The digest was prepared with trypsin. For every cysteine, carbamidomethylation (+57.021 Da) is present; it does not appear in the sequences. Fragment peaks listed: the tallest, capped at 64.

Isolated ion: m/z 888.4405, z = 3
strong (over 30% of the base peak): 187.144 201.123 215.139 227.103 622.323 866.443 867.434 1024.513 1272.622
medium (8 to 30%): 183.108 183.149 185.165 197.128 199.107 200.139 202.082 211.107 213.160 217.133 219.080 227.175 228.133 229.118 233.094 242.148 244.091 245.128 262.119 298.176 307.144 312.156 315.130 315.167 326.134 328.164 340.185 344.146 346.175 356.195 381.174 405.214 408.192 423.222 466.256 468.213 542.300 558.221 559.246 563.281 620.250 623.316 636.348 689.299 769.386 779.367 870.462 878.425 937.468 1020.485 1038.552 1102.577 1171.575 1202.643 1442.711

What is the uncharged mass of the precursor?
A neutral mass of 2662.300 Da follows from (m/z − 1.00728) × 3.

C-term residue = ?
Lysine, K.

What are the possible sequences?
EVDMYTITVPELTFSAPFTLTCK
P(correct): 99%

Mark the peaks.
201.123 is a2 | 211.107 is b2-H2O | 229.118 is b2 | 298.176 is internal TVP | 307.144 is y2 | 326.134 is b3-H2O | 328.164 is internal PFT-H2O | 340.185 is internal PEL | 344.146 is b3 | 346.175 is internal PFT | 408.192 is y3 | 622.323 is y5 | 769.386 is y6 | 866.443 is y7 | 937.468 is y8 | 1024.513 is y9 | 1171.575 is y10 | 1272.622 is y11

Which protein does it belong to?
type I protein arginine methyltransferase (PRMT1, Q4PLC2), residues 237 to 259.

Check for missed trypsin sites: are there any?
No.